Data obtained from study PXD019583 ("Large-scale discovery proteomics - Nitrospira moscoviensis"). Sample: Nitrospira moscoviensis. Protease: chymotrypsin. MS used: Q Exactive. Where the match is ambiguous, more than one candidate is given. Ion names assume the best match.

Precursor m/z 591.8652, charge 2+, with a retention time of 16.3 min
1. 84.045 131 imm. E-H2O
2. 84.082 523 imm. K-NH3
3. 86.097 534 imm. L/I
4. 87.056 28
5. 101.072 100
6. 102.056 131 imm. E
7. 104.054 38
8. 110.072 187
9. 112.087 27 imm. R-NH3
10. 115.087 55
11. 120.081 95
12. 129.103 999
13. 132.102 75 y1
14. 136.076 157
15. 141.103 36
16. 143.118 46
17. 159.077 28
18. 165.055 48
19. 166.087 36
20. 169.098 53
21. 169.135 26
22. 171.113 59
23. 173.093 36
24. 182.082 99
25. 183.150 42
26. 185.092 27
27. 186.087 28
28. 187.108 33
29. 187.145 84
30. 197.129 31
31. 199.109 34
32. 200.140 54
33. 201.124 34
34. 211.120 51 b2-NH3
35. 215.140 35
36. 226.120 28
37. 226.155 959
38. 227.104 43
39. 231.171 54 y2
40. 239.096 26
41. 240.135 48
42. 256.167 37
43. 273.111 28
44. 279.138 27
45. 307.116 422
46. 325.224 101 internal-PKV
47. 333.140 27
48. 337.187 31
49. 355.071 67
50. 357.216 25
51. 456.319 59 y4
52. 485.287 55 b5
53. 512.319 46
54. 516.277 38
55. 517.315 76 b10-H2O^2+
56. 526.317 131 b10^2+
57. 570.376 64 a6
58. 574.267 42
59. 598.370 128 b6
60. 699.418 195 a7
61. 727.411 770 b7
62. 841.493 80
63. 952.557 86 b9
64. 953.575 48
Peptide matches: {"ARAVSIEPKVL": "secure, 99%"}
Modifications: none | Chemical formula: C53H95N15O15 | Precursor error: +2.2 ppm | Backbone bonds with an ion: 5 of 10 | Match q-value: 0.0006 | From protein: ABC transporter, ATP-binding protein NrtD (NITMOv2_1273, A0A0K2G9Q5) | Species: Nitrospira moscoviensis | Precursor neutral mass: 1181.716 Da | Order not shown by the fragments: A1-S5, P8-K9